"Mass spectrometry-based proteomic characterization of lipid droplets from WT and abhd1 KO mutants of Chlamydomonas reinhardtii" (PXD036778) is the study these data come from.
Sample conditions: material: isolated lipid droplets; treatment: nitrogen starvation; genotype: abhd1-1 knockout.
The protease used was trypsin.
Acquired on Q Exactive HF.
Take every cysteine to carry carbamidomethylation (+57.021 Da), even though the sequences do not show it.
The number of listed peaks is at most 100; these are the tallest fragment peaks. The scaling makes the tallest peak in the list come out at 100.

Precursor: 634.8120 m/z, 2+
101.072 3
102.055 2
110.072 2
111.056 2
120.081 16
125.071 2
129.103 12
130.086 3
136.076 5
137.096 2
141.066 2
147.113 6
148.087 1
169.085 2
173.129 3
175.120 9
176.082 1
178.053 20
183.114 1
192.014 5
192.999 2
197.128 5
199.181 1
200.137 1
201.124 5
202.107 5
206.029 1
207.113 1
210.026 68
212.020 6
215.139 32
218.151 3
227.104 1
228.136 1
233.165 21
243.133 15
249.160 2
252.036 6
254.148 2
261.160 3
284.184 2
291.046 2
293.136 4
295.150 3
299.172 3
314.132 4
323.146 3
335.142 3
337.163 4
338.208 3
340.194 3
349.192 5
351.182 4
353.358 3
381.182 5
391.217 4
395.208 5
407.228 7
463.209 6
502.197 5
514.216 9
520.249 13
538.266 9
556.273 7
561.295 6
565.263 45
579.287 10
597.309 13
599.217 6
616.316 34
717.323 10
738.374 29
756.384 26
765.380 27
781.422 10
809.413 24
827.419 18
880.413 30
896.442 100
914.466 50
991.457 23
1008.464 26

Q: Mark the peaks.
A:
147.11 → y1
218.15 → y2
349.19 → y3
565.26 → y5
765.38 → y7
880.41 → y8
1008.46 → y9
261.16 → b2
129.10 → y1-18
130.09 → y1-17
201.12 → y2-17
991.46 → y9-17
233.17 → a2
101.07 → Q immonium
102.06 → E immonium
120.08 → F immonium

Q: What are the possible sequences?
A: FLQDTVSEMAK
Certainty: 99%

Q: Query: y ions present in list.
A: y1, y2, y3, y5, y7, y8 and y9.

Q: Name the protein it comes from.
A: Mitochondrial proton/calcium exchanger protein (CHLRE_15g639150v5, A0A2K3CWS2), residues 304 to 314.

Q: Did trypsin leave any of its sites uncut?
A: The peptide contains none.

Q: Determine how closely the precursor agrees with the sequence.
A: Theory gives m/z 634.8132; the error is then -1.9 ppm.